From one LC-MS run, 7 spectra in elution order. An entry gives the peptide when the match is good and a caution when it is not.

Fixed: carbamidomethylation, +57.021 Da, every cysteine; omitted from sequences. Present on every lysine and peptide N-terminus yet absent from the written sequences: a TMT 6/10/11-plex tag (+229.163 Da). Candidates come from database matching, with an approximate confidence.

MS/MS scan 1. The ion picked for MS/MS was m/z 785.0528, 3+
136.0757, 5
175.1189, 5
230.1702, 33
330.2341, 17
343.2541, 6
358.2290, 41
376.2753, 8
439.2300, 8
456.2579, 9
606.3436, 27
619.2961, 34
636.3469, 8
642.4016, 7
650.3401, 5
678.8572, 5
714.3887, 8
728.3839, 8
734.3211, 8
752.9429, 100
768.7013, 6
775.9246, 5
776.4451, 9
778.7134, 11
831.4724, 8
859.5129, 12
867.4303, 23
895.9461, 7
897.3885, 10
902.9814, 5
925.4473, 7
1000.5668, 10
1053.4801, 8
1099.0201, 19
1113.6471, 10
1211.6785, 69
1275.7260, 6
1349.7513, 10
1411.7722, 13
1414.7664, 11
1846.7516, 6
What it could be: unassigned
Precursor neutral mass: 2352.137 Da

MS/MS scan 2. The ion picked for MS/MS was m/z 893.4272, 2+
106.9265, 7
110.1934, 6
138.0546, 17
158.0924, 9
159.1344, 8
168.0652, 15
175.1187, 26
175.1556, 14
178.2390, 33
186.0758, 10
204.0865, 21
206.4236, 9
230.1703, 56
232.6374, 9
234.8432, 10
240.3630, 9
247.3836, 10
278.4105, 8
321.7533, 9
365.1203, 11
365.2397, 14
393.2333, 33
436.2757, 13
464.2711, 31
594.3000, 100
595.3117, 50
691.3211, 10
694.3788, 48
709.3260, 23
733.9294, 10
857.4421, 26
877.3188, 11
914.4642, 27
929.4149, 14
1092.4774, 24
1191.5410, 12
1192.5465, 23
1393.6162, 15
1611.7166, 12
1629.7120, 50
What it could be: no reliable match
Precursor neutral mass: 1784.840 Da

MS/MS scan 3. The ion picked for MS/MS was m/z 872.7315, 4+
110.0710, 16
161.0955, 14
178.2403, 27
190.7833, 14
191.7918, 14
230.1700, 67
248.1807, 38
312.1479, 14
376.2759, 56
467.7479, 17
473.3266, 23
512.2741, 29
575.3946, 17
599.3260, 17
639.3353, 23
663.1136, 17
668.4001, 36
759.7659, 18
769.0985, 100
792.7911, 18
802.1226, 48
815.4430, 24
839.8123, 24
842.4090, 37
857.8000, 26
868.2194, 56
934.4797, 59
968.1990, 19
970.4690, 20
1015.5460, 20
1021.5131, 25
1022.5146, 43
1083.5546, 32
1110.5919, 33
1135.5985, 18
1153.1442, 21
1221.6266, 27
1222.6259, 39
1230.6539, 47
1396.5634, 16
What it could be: no peptide assigned
Precursor neutral mass: 3486.897 Da

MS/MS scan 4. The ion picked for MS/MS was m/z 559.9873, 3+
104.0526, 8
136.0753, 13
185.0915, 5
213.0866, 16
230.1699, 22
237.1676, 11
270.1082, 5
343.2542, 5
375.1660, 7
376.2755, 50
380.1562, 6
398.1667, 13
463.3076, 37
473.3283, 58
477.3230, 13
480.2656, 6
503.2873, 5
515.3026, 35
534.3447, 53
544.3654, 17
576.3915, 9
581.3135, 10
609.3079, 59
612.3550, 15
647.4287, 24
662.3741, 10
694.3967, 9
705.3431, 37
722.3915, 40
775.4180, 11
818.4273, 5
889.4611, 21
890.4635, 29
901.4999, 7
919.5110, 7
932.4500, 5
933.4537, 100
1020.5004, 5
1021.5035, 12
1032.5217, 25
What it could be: unknown
Precursor neutral mass: 1676.940 Da
A peptide near this m/z would explain some peaks: ICSDLDVLASK [z=3] - y1 376.2755, y2 463.3076, b2 503.2873, y3 534.3447, y4 647.4287, b4 705.3431, b5 818.4273, b6 933.4537, b7 1032.5217

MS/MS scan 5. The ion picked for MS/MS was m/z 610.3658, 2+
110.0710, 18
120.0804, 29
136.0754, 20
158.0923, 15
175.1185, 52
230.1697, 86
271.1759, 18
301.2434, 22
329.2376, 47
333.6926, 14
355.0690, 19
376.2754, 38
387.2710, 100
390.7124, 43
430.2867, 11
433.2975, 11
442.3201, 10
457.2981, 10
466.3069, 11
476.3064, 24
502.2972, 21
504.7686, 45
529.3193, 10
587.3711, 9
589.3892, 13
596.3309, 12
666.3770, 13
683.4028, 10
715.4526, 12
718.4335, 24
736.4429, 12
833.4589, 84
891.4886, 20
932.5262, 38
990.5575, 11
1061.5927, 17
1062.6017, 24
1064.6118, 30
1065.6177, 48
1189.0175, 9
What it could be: not identified
Precursor neutral mass: 1218.717 Da

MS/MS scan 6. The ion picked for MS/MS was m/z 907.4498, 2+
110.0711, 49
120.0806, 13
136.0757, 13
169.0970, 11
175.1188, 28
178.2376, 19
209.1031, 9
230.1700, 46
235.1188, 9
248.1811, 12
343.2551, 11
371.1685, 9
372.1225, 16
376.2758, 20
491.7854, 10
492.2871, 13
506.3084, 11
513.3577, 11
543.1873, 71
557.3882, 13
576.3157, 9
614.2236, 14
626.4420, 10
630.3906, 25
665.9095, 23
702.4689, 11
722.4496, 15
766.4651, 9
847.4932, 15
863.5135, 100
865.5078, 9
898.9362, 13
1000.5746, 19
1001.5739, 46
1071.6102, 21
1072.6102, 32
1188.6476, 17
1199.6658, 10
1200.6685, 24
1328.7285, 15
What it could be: unidentified
Precursor neutral mass: 1812.885 Da

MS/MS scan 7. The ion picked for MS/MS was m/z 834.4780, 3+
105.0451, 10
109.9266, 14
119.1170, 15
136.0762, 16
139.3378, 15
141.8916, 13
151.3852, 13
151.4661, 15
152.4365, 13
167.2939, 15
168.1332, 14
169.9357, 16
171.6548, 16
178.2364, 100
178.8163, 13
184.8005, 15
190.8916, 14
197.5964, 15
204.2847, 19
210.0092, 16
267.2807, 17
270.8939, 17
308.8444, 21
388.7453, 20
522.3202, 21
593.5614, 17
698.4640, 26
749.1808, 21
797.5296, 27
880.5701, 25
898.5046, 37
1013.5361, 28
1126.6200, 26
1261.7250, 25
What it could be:
  LLLEVTYEAILDGGINPATLR isolated at M+1 90%
Share of listed intensity explained: 30%
Precursor neutral mass: 2500.412 Da (M+1 peak)
Residues the ladder does not order: L1-E4, T6-A9, G13-R21
Interpreted peaks:
y9 898.5046
y10 1013.5361
b5 797.5296
y11 1126.6200
b4 698.4640
b6-H2O 880.5701
b9 1261.7250
Imm-Y 136.0762

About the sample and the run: Species of origin: Felis catus. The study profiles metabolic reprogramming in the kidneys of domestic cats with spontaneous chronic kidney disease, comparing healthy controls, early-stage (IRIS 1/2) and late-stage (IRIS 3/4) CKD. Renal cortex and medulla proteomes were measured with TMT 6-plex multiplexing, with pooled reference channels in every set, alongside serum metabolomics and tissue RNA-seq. The proteins underwent trypsin digestion. Spectra were acquired on Orbitrap Fusion Lumos.